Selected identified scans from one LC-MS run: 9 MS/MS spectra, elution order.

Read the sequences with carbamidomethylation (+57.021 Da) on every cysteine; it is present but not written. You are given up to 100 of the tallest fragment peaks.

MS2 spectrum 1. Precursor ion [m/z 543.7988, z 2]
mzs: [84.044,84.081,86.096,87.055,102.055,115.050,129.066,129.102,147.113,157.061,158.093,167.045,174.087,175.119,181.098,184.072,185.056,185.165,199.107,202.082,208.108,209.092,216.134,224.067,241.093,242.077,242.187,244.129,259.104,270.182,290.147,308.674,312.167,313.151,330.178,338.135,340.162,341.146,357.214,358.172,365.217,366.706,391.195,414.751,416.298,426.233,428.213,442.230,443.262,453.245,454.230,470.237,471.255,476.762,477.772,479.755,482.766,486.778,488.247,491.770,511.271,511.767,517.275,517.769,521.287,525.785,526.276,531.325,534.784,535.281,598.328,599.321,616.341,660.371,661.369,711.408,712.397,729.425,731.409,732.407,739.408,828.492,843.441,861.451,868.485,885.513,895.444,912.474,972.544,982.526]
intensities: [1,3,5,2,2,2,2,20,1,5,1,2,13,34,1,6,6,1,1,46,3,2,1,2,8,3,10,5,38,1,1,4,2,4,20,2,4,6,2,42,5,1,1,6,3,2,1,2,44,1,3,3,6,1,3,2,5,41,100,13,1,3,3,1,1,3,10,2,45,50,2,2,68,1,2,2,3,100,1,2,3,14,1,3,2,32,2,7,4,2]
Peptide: NSGVIKPTDR
Reliability: 0.99
Competing matches: none found
Elemental formula: C45H79N15O16; Intensity explained: 82%; Precursor neutral mass: 1085.583 Da; Order taken from the database: none
What each peak is: 84.081 -> Imm-K-17, 86.096 -> Imm-L/I, 87.055 -> a1, 158.093 -> y1-17, 174.087 -> a2, 175.119 -> y1, 181.098 -> internal PT-18, 184.072 -> b2-18, 185.056 -> b2-17, 199.107 -> internal PT, 202.082 -> b2, 241.093 -> b3-18, 242.077 -> b3-17, 242.187 -> internal IK, 244.129 -> internal SGV, 259.104 -> b3, 270.182 -> internal GVI, 290.147 -> y2, 308.674 -> y5^2, 330.178 -> a4, 340.162 -> b4-18, 341.146 -> b4-17, 357.214 -> internal SGVI, 358.172 -> b4, 365.217 -> y6^2, 391.195 -> y3, 414.751 -> y7^2, 442.230 -> internal KPTD, 443.262 -> y8^2, 453.245 -> b5-18, 454.230 -> b5-17, 470.237 -> y4-18, 471.255 -> b5, 477.772 -> y9-18^2, 486.778 -> y9^2, 488.247 -> y4, 535.281 -> p-17^2, 598.328 -> y5-18, 599.321 -> y5-17, 616.341 -> y5, 711.408 -> y6-18, 712.397 -> y6-17, 729.425 -> y6, 828.492 -> y7, 868.485 -> y8-17, 885.513 -> y8, 895.444 -> b9-17, 912.474 -> b9, 972.544 -> y9
Apparently also in the isolation window: QPEAEDKIR, 2+, precursor 543.28. Ions: 416.298 -> y3, 531.325 -> y4, 660.371 -> y5, 731.409 -> y6

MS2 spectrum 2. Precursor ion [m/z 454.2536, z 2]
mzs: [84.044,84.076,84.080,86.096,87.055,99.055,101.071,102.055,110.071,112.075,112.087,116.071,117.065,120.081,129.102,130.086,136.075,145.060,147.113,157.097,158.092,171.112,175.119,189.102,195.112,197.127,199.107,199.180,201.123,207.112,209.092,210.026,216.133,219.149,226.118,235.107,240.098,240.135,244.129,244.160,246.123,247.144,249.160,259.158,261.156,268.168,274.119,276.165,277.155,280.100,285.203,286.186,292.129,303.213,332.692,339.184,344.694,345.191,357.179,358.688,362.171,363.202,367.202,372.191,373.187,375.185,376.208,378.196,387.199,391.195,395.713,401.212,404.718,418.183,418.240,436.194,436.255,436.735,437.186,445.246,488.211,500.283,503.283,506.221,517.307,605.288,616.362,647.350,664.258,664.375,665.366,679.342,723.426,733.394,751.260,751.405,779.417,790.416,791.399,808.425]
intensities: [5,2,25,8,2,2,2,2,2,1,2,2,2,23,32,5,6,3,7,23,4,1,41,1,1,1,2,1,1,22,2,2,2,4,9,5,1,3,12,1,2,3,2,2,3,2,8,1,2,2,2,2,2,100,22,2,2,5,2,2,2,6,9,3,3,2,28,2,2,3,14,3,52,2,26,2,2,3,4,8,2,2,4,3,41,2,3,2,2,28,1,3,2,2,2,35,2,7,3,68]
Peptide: VGSFVDKR
Reliability: 0.99
Competing matches: none found
Elemental formula: C40H66N12O12; Intensity explained: 82%; Precursor neutral mass: 906.493 Da; Order taken from the database: none
What each peak is: 84.080 -> Imm-K-17, 112.087 -> Imm-R-17, 117.065 -> internal GS-28, 120.081 -> Imm-F, 129.102 -> a2, 145.060 -> internal GS, 157.097 -> b2, 158.092 -> y1-17, 175.119 -> y1, 207.112 -> internal SF-28, 216.133 -> a3, 219.149 -> internal FV-28, 226.118 -> b3-18, 235.107 -> internal SF, 244.129 -> b3, 247.144 -> internal FV, 259.158 -> y4^2, 274.119 -> internal GSF-18, 285.203 -> y2-18, 286.186 -> y2-17, 292.129 -> internal GSF, 303.213 -> y2, 332.692 -> y5^2, 362.171 -> internal FVD, 363.202 -> a4, 373.187 -> b4-18, 376.208 -> y6^2, 391.195 -> b4, 395.713 -> y7-18^2, 401.212 -> y3-17, 404.718 -> y7^2, 418.240 -> y3, 445.246 -> p-18^2, 500.283 -> y4-17, 517.307 -> y4, 605.288 -> b6, 647.350 -> y5-17, 664.375 -> y5, 751.405 -> y6, 790.416 -> y7-18, 791.399 -> y7-17, 808.425 -> y7

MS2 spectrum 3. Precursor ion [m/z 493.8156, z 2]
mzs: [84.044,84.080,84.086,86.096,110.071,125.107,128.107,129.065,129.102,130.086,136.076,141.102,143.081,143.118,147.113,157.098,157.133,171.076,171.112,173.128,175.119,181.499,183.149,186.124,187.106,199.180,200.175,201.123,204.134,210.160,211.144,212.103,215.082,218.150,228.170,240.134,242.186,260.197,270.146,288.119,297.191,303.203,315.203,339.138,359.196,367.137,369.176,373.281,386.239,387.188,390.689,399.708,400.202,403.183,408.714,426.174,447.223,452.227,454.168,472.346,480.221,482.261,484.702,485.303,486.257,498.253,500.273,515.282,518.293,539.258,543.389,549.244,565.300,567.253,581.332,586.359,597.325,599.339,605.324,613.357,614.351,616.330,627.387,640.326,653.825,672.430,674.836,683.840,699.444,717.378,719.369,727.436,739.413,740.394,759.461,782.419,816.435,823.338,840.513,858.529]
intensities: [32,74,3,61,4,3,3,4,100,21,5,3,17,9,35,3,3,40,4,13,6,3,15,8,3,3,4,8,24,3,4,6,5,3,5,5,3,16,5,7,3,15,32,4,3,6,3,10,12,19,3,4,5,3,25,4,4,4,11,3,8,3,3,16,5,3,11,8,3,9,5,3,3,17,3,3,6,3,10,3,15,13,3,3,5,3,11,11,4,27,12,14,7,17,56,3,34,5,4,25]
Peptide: KVSEAVILK
Reliability: 0.99
Competing matches: none found
Elemental formula: C45H83N11O13; Intensity explained: 52%; Precursor neutral mass: 985.617 Da; Order taken from the database: none
What each peak is: 84.044 -> Imm-E-18, 84.080 -> Imm-K-17, 86.096 -> Imm-L/I, 129.102 -> y1-18, 130.086 -> y1-17, 147.113 -> y1, 200.175 -> a2, 210.160 -> b2-18, 211.144 -> b2-17, 228.170 -> b2, 242.186 -> y2-18, 260.197 -> y2, 288.119 -> internal SEA, 297.191 -> b3-18, 315.203 -> b3, 373.281 -> y3, 387.188 -> internal VSEA, 472.346 -> y4, 485.303 -> p-17^2, 498.253 -> b5-17, 515.282 -> b5, 543.389 -> y5, 586.359 -> a6, 597.325 -> b6-17, 614.351 -> b6, 672.430 -> y6, 699.444 -> a7, 727.436 -> b7, 759.461 -> y7, 840.513 -> b8, 858.529 -> y8

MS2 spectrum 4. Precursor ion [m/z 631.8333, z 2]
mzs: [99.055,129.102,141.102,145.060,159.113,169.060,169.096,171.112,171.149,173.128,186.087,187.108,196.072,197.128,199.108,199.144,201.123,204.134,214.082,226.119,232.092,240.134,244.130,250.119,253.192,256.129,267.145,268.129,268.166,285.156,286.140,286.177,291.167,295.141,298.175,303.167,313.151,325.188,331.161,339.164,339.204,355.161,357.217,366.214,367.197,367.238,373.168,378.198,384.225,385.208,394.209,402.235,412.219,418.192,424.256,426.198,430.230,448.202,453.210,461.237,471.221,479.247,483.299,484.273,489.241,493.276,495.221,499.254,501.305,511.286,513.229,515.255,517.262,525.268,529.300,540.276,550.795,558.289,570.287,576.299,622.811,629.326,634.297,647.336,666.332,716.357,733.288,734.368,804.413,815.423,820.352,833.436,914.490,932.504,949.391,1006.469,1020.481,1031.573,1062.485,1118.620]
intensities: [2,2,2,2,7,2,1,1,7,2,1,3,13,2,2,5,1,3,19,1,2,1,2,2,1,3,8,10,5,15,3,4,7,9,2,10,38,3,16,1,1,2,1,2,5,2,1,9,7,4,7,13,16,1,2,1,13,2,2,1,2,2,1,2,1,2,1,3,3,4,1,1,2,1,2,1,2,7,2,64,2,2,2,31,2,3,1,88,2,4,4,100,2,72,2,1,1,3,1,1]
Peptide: GSSVVVSAPTSSGK
Reliability: 0.99
Competing matches: none found
Elemental formula: C52H91N15O21; Intensity explained: 79%; Precursor neutral mass: 1261.652 Da; Order taken from the database: G1-S2, G13-K14
What each peak is: 129.102 -> y1-18, 141.102 -> internal AP-28, 145.060 -> b2, 169.096 -> internal AP, 171.112 -> internal PT-28, 171.149 -> internal VV-28, 187.108 -> y2-17, 199.108 -> internal PT, 199.144 -> internal VV, 204.134 -> y2, 214.082 -> b3-18, 232.092 -> b3, 256.129 -> internal SAP, 268.129 -> internal PTS-18, 268.166 -> internal SVV-18, 286.140 -> internal PTS, 286.177 -> internal SVV, 291.167 -> y3, 303.167 -> a4, 313.151 -> b4-18, 331.161 -> b4, 378.198 -> y4, 402.235 -> a5, 412.219 -> b5-18, 430.230 -> b5, 461.237 -> y5-18, 479.247 -> y5, 501.305 -> a6, 511.286 -> b6-18, 529.300 -> b6, 558.289 -> y6-18, 576.299 -> y6, 629.326 -> y7-18, 647.336 -> y7, 716.357 -> y8-18, 734.368 -> y8, 815.423 -> y9-18, 833.436 -> y9, 914.490 -> y10-18, 932.504 -> y10, 1031.573 -> y11

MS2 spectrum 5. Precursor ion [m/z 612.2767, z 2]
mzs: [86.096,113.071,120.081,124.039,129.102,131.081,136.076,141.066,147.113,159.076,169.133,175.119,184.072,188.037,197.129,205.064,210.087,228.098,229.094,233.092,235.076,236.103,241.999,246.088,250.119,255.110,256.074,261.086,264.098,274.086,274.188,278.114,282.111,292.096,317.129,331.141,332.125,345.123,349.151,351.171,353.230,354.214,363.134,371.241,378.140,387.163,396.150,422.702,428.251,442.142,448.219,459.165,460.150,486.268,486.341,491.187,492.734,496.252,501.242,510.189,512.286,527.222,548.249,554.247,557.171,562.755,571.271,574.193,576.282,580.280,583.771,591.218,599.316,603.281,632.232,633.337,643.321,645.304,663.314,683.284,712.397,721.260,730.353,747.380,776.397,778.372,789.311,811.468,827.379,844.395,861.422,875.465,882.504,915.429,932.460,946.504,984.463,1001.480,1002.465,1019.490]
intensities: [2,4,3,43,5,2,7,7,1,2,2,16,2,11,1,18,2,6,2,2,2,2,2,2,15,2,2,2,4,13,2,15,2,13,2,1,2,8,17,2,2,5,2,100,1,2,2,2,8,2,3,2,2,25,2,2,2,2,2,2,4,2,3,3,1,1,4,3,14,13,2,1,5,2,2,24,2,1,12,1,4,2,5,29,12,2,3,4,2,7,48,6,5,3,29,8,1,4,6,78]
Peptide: GM(ox)SANNFDPVR
Reliability: 0.99
Competing matches: none found
Elemental formula: C50H78N16O18S; Intensity explained: 65%; Precursor neutral mass: 1222.539 Da; Order taken from the database: none
What each peak is: 120.081 -> Imm-F, 131.081 -> internal SA-28, 141.066 -> b2-64, 159.076 -> internal SA, 169.133 -> internal PV-28, 175.119 -> y1, 197.129 -> internal PV, 205.064 -> b2, 228.098 -> b3-64, 229.094 -> internal NN, 235.076 -> internal M(ox)S, 264.098 -> a3, 274.086 -> b3-18, 274.188 -> y2, 292.096 -> b3, 345.123 -> b4-18, 353.230 -> y3-18, 354.214 -> y3-17, 363.134 -> b4, 371.241 -> y3, 387.163 -> internal SANN, 422.702 -> y7-17^2, 459.165 -> b5-18, 460.150 -> b5-17, 486.268 -> y4, 491.187 -> internal NNFD, 501.242 -> y9-18^2, 527.222 -> b6-64, 574.193 -> b6-17, 580.280 -> p-64^2, 583.771 -> y10^2, 591.218 -> b6, 633.337 -> y5, 721.260 -> b7-17, 730.353 -> y6-17, 747.380 -> y6, 844.395 -> y7-17, 861.422 -> y7, 915.429 -> y8-17, 932.460 -> y8, 1001.480 -> y9-18, 1002.465 -> y9-17, 1019.490 -> y9

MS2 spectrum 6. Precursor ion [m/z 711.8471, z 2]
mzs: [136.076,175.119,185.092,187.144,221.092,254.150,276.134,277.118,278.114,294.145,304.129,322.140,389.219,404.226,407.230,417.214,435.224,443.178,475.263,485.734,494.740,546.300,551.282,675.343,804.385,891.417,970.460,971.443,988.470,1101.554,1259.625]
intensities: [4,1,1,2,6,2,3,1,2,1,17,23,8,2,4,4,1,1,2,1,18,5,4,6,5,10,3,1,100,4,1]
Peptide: YGTLPSEEAASAAR
Reliability: 0.99
Competing matches: none found
Elemental formula: C60H95N17O23; Intensity explained: 93%; Precursor neutral mass: 1421.680 Da; Order taken from the database: S11-A13
What each peak is: 136.076 -> Imm-Y, 175.119 -> y1, 185.092 -> internal PS, 221.092 -> b2, 294.145 -> a3, 304.129 -> b3-18, 322.140 -> b3, 404.226 -> y4, 407.230 -> a4, 417.214 -> b4-18, 435.224 -> b4, 443.178 -> internal PSEE, 475.263 -> y5, 485.734 -> y10-18^2, 494.740 -> y10^2, 546.300 -> y6, 551.282 -> y11^2, 675.343 -> y7, 804.385 -> y8, 891.417 -> y9, 970.460 -> y10-18, 971.443 -> y10-17, 988.470 -> y10, 1101.554 -> y11, 1259.625 -> y13

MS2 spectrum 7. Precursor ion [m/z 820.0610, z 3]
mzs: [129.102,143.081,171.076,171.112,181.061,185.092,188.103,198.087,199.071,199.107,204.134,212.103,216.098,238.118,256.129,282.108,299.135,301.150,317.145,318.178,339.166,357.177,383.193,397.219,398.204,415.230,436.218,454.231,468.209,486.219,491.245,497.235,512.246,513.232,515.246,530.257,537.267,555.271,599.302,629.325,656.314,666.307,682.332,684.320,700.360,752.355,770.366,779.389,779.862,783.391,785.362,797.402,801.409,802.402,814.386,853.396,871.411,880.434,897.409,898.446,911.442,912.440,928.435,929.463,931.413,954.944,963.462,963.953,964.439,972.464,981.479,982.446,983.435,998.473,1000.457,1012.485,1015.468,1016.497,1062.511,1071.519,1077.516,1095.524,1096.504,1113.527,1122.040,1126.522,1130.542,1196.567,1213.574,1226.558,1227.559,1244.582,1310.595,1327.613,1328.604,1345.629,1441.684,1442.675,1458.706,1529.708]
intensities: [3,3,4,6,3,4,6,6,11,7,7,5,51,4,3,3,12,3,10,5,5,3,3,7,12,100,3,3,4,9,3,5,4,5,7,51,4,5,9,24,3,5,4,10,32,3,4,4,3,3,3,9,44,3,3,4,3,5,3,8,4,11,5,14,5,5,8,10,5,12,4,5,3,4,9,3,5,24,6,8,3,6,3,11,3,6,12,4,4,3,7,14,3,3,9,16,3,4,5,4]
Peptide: NTTPTPSATEITNNSQTAVDPNGK
Reliability: 0.99
Competing matches: none found
Elemental formula: C100H164N30O42; Intensity explained: 80%; Precursor neutral mass: 2457.161 Da; Order taken from the database: N1-T2, P4-T5, P6-A8, G23-K24
What each peak is: 129.102 -> y1-18, 171.112 -> internal AV, 185.092 -> internal PS, 188.103 -> a2, 198.087 -> b2-18, 199.071 -> b2-17, 199.107 -> internal TP, 204.134 -> y2, 212.103 -> internal PN, 216.098 -> b2, 238.118 -> internal PSA-18, 256.129 -> internal PSA, 299.135 -> b3-18, 301.150 -> y3-17, 317.145 -> b3, 318.178 -> y3, 357.177 -> internal TPSA, 383.193 -> internal PTPS, 397.219 -> y4-18, 398.204 -> y4-17, 415.230 -> y4, 454.231 -> internal PTPSA, 486.219 -> internal PSATE, 497.235 -> b5-18, 512.246 -> y5-18, 513.232 -> y5-17, 515.246 -> b5, 530.257 -> y5, 599.302 -> internal PSATEI, 629.325 -> y6, 700.360 -> y7, 752.355 -> b8-18, 770.366 -> b8, 783.391 -> y8-18, 801.409 -> y8, 814.386 -> p-17^3, 853.396 -> b9-18, 871.411 -> b9, 912.440 -> y9-17, 929.463 -> y9, 963.462 -> y19-18^2, 963.953 -> y19-17^2, 972.464 -> y19^2, 982.446 -> b10-18, 983.435 -> b10-17, 1000.457 -> b10, 1016.497 -> y10, 1062.511 -> y21-18^2, 1071.519 -> y21^2, 1095.524 -> b11-18, 1122.040 -> y22^2, 1130.542 -> y11, 1196.567 -> b12-18, 1227.559 -> y12-17, 1244.582 -> y12, 1327.613 -> y13-18, 1328.604 -> y13-17, 1345.629 -> y13, 1441.684 -> y14-17, 1442.675 -> b14, 1458.706 -> y14, 1529.708 -> b15

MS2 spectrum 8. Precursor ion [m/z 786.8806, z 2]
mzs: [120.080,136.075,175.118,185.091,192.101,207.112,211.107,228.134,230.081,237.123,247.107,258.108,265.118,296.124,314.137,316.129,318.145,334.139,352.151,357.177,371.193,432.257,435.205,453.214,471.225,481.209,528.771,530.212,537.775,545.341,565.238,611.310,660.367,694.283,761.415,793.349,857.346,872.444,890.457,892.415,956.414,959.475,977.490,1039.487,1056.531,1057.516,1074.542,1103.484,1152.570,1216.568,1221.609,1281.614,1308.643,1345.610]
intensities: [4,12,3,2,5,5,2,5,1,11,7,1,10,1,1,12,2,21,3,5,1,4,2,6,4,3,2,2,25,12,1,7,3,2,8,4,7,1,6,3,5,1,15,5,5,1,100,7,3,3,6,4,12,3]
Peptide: YTSFPSETDIGTVR
Reliability: 0.99
Competing matches: none found
Elemental formula: C69H105N17O25; Intensity explained: 75%; Precursor neutral mass: 1571.747 Da; Order taken from the database: Y1-T2, G11-V13
What each peak is: 120.080 -> Imm-F, 136.075 -> Imm-Y, 175.118 -> y1, 185.091 -> internal PS, 237.123 -> a2, 247.107 -> b2-18, 265.118 -> b2, 296.124 -> internal PSE-18, 314.137 -> internal PSE, 334.139 -> b3-18, 352.151 -> b3, 432.257 -> y4, 481.209 -> b4-18, 528.771 -> y10-18^2, 530.212 -> internal PSETD, 537.775 -> y10^2, 545.341 -> y5, 611.310 -> y11^2, 660.367 -> y6, 761.415 -> y7, 872.444 -> y8-18, 890.457 -> y8, 959.475 -> y9-18, 977.490 -> y9, 1056.531 -> y10-18, 1057.516 -> y10-17, 1074.542 -> y10, 1221.609 -> y11, 1308.643 -> y12

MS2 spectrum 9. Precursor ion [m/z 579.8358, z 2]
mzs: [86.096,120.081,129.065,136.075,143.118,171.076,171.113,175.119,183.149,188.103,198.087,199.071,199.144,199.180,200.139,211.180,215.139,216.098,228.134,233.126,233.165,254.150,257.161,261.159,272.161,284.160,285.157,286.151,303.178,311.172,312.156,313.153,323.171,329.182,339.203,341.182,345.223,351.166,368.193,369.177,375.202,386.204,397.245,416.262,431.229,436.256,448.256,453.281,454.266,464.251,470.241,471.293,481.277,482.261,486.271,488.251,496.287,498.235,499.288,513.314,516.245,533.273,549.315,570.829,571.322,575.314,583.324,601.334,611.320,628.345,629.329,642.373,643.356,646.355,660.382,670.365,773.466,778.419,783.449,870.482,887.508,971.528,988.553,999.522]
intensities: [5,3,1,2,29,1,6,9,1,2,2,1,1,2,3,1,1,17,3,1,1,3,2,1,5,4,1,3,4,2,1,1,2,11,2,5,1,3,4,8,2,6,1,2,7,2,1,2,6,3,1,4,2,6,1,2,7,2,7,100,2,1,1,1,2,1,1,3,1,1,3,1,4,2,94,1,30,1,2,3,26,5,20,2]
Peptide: GITNLFPIQR
Reliability: 0.99
Competing matches: none found
Elemental formula: C53H87N15O14; Intensity explained: 86%; Precursor neutral mass: 1157.657 Da; Order taken from the database: G1-I2
What each peak is: 86.096 -> Imm-L/I, 120.081 -> Imm-F, 143.118 -> a2, 171.113 -> b2, 175.119 -> y1, 188.103 -> internal TN-28, 198.087 -> internal TN-18, 200.139 -> internal NL-28, 215.139 -> internal IT, 216.098 -> internal TN, 228.134 -> internal NL, 233.165 -> internal LF-28, 254.150 -> b3-18, 261.159 -> internal LF, 272.161 -> b3, 286.151 -> y2-17, 303.178 -> y2, 311.172 -> internal ITN-18, 329.182 -> internal ITN, 339.203 -> internal PIQ, 368.193 -> b4-18, 369.177 -> b4-17, 375.202 -> internal NLF, 386.204 -> b4, 416.262 -> y3, 471.293 -> a5, 481.277 -> b5-18, 482.261 -> b5-17, 486.271 -> y8-17^2, 496.287 -> y4-17, 499.288 -> b5, 513.314 -> y4, 570.829 -> p-18^2, 571.322 -> p-17^2, 628.345 -> b6-18, 629.329 -> b6-17, 643.356 -> y5-17, 646.355 -> b6, 660.382 -> y5, 773.466 -> y6, 870.482 -> y7-17, 887.508 -> y7, 971.528 -> y8-17, 988.553 -> y8

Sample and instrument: Sample species: Lathyrus oleraceus. Recorded for this sample: material: chloroplast membrane fraction; extract: sucrose gradient membrane fraction, in-gel tryptic digest. Digestion of the proteins employed trypsin. MS used: Orbitrap Eclipse.